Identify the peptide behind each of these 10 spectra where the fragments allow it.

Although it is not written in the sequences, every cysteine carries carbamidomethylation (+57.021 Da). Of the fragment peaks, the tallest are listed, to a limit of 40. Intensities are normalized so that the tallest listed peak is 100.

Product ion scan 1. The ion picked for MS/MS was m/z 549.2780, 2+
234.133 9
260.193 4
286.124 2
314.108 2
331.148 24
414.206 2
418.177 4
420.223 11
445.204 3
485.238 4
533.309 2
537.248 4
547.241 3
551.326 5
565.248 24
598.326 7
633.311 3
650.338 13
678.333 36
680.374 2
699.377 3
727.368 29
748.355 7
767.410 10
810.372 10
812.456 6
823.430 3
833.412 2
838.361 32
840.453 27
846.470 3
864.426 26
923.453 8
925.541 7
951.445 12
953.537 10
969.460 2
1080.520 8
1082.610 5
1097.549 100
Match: none found

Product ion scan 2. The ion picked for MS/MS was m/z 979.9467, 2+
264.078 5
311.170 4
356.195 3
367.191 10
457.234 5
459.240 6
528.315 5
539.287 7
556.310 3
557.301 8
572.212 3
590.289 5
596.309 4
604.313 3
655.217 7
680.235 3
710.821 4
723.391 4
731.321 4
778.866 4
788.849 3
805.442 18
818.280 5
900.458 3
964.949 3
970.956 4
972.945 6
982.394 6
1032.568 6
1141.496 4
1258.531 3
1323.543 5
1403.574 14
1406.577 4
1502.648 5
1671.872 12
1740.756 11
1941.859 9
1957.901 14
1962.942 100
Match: ISQQVFDGNN(deam)MEDIYGK
Estimated probability: 40%
Next best: ISQQVFDGN(deam)NMEDIYGK 40%
Interpreted peaks for the leading candidate: 311.17 is b3-H2O; 356.20 is int QQV; 367.19 is y3; 457.23 is b4; 528.32 is a5; 539.29 is b5-NH3; 556.31 is b5; 970.96 is precursor-H2O 2+; 1141.50 is y10; 1403.57 is y12; 1502.65 is y13; 1740.76 is y15-H2O

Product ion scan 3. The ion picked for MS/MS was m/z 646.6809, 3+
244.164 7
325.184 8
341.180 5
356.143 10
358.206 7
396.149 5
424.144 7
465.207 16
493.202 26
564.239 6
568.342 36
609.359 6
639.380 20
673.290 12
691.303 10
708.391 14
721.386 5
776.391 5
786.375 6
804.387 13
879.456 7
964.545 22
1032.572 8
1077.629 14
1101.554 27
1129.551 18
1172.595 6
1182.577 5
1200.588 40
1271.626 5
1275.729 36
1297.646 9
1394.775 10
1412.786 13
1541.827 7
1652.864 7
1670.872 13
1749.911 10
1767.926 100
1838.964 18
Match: VAPEEHPTLLT(-h2o)EAPLNPK
Estimated probability: 65%
Next best: VAPEEHPTLLTE(-h2o)APLNPK 25%
Interpreted peaks for the leading candidate: 244.16 is y2; 325.18 is int PLN; 341.18 is y3-NH3; 356.14 is int PEE; 358.21 is y3; 396.15 is int EEH; 465.21 is int EHPT; 493.20 is int PEEH; 568.34 is y5; 639.38 is y6; 691.30 is int PEEHPT; 964.55 is y9; 1077.63 is y10; 1275.73 is y12; 1394.78 is y13-H2O; 1412.79 is y13; 1541.83 is y14; 1652.86 is y15-H2O; 1670.87 is y15; 1749.91 is y16-H2O; 1767.93 is y16; 1838.96 is y17

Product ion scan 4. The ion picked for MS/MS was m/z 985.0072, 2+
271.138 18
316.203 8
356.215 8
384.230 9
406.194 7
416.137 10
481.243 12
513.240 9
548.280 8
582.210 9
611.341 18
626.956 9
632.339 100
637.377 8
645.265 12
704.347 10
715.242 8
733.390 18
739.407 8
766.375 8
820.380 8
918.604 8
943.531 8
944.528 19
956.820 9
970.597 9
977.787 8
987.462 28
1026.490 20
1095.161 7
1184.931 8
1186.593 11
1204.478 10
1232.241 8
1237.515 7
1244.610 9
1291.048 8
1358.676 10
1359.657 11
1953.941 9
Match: GNVLNLN(deam)GAGDPLTPGYPAK
Estimated probability: 50%
Interpreted peaks: 271.14 is b3; 384.23 is b4; 481.24 is b5-NH3; 611.34 is b6; 632.34 is y6; 733.39 is y7; 766.38 is b8-NH3; 943.53 is y9; 1026.49 is b11; 1186.59 is y12; 1358.68 is y14

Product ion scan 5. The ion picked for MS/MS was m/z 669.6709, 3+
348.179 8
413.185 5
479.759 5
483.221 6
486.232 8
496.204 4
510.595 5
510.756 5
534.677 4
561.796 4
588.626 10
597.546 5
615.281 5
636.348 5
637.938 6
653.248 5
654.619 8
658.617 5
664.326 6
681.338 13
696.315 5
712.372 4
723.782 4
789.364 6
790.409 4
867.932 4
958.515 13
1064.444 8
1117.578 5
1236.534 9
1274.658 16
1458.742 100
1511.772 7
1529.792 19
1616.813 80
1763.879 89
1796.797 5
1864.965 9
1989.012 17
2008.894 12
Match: GSVFSAPSASGTPN(deam)KETAGLK
Estimated probability: 75%
Interpreted peaks: 479.76 is y9 2+; 681.34 is y14 2+; 958.52 is y9; 1274.66 is y13; 1458.74 is y15; 1511.77 is y16-H2O; 1529.79 is y16; 1616.81 is y17; 1763.88 is y18

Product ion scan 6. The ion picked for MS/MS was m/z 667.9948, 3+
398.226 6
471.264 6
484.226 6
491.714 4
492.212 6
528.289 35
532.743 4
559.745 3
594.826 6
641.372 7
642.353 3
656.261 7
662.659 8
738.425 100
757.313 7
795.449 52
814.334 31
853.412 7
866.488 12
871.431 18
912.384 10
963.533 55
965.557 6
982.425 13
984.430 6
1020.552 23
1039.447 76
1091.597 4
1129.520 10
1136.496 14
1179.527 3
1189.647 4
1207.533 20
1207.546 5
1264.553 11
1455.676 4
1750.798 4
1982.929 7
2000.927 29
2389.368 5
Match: unknown

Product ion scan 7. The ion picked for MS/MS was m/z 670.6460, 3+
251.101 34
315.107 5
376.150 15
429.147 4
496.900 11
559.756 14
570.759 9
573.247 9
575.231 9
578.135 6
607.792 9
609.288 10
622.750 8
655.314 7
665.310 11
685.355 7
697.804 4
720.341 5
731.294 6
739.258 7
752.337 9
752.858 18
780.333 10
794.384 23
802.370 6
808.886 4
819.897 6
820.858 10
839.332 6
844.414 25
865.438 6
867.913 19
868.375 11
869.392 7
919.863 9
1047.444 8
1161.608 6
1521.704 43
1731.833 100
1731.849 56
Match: DYPLPDVAHVTMLSASQK, carrying a calcium ion in place of two protons (+37.947 Da) at an undetermined site
Estimated probability: 25%
Interpreted peaks: 251.10 is a2; 376.15 is b3; 573.25 is b10 2+; 739.26 is b6; 752.34 is y14-H2O 2+; 780.33 is b14-H2O 2+; 808.89 is y15-H2O 2+; 865.44 is y8; 868.38 is b16 2+; 1521.70 is y14; 1731.85 is y16

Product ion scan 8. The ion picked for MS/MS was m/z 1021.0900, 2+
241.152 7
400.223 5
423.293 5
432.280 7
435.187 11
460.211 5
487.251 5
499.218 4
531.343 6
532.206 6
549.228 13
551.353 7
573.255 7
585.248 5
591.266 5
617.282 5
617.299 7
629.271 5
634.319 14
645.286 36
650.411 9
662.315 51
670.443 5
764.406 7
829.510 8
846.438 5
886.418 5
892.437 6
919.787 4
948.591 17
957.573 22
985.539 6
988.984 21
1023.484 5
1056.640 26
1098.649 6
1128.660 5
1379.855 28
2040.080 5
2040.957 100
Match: ATFN(deam)NLPLLVQVQAVSVVK
Estimated probability: 85%
Intensity explained: 49% | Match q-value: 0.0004 | From protein: Prominin-2 (Prom2, Q3UUY6) | Position in protein: 354-372
Interpreted peaks: 423.29 is int PLLV; 432.28 is y4; 435.19 is b4; 531.34 is y5; 532.21 is b5-NH3; 549.23 is b5; 551.35 is int PLLVQ; 634.32 is a6; 645.29 is b6-NH3; 662.32 is b6; 829.51 is y8; 957.57 is y9; 985.54 is b9; 1056.64 is y10; 1379.86 is y13

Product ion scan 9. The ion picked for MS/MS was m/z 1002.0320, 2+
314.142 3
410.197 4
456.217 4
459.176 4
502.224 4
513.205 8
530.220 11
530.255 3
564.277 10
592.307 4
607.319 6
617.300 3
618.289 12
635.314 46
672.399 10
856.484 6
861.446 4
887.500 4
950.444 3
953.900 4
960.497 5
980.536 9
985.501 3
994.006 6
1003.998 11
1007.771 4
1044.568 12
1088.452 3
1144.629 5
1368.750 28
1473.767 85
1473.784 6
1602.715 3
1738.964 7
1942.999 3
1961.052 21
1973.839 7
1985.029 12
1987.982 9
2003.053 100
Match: YTQK(carb)APQVSTPTLVEAAR
Estimated probability: 40%
Interpreted peaks: 564.28 is b4; 607.32 is a5; 617.30 is b5-H2O; 618.29 is b5-NH3; 635.31 is b5; 856.48 is y8; 1044.57 is y10; 1368.75 is y13; 2003.05 is precursor

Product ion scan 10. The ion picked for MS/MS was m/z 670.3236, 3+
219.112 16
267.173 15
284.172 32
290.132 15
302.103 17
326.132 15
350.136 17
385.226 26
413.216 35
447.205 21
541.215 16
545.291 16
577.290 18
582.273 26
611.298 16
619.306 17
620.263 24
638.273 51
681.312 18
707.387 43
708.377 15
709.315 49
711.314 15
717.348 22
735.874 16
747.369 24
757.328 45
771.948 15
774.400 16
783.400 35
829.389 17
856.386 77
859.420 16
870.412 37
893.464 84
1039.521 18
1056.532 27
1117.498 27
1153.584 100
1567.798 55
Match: AN(deam)GEAPPAFPYWYFLHK
Estimated probability: 95%
Intensity explained: 59% | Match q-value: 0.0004
Interpreted peaks: 219.11 is int AF; 284.17 is y2; 413.22 is int PPAF; 447.21 is int PYW; 541.22 is b6; 577.29 is y8 2+; 620.26 is b7-H2O; 638.27 is b7; 707.39 is y5; 709.32 is b8; 783.40 is y12 2+; 856.39 is b9; 870.41 is int PYWYFL; 893.46 is y6; 1039.52 is y7-NH3; 1056.53 is y7; 1153.58 is y8

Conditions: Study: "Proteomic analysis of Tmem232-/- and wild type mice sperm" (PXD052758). The sample analysed here came from Mus musculus. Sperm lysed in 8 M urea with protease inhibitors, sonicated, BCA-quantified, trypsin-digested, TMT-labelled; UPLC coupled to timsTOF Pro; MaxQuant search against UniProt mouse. Proteins were cut into peptides with trypsin. The mass spectrometer was timsTOF Pro. Processing: isotope clusters collapsed and converted to charge 1; other peaks left as measured.